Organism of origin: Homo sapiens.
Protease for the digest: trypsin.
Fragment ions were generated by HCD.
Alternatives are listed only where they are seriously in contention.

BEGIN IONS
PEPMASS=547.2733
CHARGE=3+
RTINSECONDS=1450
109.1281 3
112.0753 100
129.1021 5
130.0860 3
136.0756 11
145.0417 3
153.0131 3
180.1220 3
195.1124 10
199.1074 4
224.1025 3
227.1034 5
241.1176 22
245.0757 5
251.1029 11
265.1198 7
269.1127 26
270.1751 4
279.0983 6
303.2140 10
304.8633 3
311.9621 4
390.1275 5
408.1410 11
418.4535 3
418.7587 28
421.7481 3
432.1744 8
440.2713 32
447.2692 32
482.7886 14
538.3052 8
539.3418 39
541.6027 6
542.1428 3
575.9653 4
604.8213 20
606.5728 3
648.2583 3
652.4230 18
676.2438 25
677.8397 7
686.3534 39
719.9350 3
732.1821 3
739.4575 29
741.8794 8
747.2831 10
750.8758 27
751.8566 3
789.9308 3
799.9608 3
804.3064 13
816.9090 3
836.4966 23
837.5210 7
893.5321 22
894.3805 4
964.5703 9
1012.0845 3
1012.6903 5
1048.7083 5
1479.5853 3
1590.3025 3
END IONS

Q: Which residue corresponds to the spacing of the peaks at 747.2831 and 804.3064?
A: The gap equals 57.0233 and corresponds to glycine (G), which has a residue mass of 57.0215.

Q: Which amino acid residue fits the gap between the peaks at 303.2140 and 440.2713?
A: The gap equals 137.0573 and corresponds to histidine (H), which has a residue mass of 137.0589.

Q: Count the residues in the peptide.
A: Peptide length = 14 residues.

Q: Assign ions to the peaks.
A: {"303.2140": "y2+", "440.2713": "y3+", "539.3418": "y4+", "270.1751": "y4++", "652.4230": "y5+", "739.4575": "y6+", "418.7587": "y7++", "893.5321": "y8+", "447.2692": "y8++", "964.5703": "y9+", "482.7886": "y9++", "604.8213": "y11++", "686.3534": "y12++", "750.8758": "y13++", "269.1127": "b2+", "432.1744": "b3+", "676.2438": "b5+", "747.2831": "b6+", "804.3064": "b7+", "129.1021": "y1-H2O+", "130.0860": "y1-NH3+", "538.3052": "y10-H2O++", "677.8397": "y12-NH3++", "251.1029": "b2-H2O+", "112.0753": "a1+", "241.1176": "a2+", "541.6027": "parent-NH3+++", "245.0757": "internal-DE", "279.0983": "internal-YD", "390.1275": "internal-EYD-H2O", "408.1410": "internal-EYD", "136.0756": "Y immonium"}

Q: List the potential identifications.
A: {"(ac)-PEYDEAGPSIVHRK": 0.99}

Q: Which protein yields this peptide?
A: Actin, gamma-enteric smooth muscle (ACTG2, P63267), residues 361 to 374.